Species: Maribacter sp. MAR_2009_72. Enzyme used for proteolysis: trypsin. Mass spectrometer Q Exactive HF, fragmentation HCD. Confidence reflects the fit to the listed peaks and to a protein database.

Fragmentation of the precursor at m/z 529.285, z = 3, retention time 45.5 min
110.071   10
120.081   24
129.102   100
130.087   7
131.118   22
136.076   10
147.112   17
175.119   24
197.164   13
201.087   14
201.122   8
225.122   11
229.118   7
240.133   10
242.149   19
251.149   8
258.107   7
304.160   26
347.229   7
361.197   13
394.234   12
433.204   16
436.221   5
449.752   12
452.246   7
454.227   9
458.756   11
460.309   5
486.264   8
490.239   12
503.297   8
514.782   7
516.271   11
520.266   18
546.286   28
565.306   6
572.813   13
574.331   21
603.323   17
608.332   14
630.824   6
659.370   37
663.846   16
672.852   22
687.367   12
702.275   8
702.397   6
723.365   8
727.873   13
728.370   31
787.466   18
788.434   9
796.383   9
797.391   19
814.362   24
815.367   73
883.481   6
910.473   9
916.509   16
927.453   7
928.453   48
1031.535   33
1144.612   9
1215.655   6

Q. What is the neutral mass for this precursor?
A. Applying (m/z − 1.00728) × 3 yields 1584.833 Da.

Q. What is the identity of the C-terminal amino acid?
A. R = arginine.

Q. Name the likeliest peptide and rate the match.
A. IQEAIDEKLLEER, probability 0.99

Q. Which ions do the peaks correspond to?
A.
m/z 175.119: y1
m/z 225.122: b2-17
m/z 242.149: b2
m/z 304.160: y2
m/z 394.234: y6^2+
m/z 433.204: y3
m/z 449.752: y7-18^2+
m/z 458.756: y7^2+
m/z 516.271: y8^2+
m/z 546.286: y4
m/z 572.813: y9^2+
m/z 608.332: y10^2+
m/z 659.370: y5
m/z 663.846: y11-18^2+
m/z 672.852: y11^2+
m/z 727.873: y12-18^2+
m/z 728.370: y12-17^2+
m/z 787.466: y6
m/z 916.509: y7
m/z 1031.535: y8
m/z 1144.612: y9
m/z 1215.655: y10